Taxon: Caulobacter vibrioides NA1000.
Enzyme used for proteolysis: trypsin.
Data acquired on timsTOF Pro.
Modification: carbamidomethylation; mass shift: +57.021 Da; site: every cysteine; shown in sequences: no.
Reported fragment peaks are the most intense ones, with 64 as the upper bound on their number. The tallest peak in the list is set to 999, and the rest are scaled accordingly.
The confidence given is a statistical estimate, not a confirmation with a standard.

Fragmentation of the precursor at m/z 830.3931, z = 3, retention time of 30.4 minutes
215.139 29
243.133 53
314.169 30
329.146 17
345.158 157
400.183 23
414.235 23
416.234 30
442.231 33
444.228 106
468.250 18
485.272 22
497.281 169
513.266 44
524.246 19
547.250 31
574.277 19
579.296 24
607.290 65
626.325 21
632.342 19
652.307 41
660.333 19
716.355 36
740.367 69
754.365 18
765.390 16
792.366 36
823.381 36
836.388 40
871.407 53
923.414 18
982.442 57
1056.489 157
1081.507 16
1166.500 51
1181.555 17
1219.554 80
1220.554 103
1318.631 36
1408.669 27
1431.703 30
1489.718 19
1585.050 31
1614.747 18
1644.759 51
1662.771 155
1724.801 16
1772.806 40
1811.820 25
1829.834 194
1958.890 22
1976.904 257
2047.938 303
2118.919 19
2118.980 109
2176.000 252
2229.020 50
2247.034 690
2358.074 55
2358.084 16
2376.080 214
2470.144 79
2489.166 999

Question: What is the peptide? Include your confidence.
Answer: IEAGAAFGTGHHGTTVGCLQAYDR
Assignment confidence: 99%

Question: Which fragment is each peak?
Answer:
524.246,y4
652.307,y5
765.390,y6
982.442,y8
1081.507,y9
1614.747,y14
836.388,y15++
1772.806,y16
1829.834,y17
1976.904,y18
2047.938,y19
2118.980,y20
2176.000,y21
2247.034,y22
2376.080,y23
243.133,b2
314.169,b3
442.231,b5
513.266,b6
660.333,b7
1408.669,b15
754.365,b16++
1811.820,y17-H2O
1958.890,y18-H2O
2229.020,y22-H2O
2358.074,y23-H2O
1489.718,b16-H2O
215.139,a2
414.235,a5
485.272,a6
632.342,a7
2489.166,precursor
329.146,int. EAGA

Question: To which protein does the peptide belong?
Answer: Ribosomal protein L11 methyltransferase (prmA, Q9A838), residues 120 to 143.

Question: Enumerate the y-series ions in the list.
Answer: y4, y5, y6, y8, y9, y14, y15, y16, y17, y18, y19, y20, y21, y22 and y23.

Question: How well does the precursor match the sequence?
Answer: Theoretical m/z = 830.3924, thus error = +0.8 ppm.